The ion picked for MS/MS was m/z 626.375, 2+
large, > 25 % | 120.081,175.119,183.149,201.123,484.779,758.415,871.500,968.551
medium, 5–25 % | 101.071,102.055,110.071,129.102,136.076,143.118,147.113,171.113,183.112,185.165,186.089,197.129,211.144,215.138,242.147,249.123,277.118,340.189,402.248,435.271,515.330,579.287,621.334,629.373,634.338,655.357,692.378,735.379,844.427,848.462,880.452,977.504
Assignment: GIIPLENIQVR, probability 99%
Mods: none; Molecular formula: C56H98N16O16; Monoisotopic mass: 1250.7347 Da; Share of listed intensity explained: 56%; Cleavages seen: 8 of 10; Species: Dreissena polymorpha; Neutral mass: 1250.735 Da
Fragment matches:
* 968.551 = y8
* 758.415 = y6
* 183.149 = int IP-CO
* 484.779 = y8^2+
* 175.119 = y1
* 871.500 = y7
* 143.118 = a2
* 211.144 = int IP
* 171.113 = b2
* 629.373 = y5
* 101.071 = imm Q
* 340.189 = int PLE
* 102.055 = imm E
* 402.248 = y3
* 515.330 = y4
Probably mixed in: FEELNADLFR (2+), giving b2 277.118, y3 435.271, y5 621.334, y6 735.379, y7 848.462, y8 977.504

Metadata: The sample is from Dreissena polymorpha. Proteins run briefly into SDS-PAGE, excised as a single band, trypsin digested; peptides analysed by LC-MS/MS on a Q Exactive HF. The sample was digested using trypsin.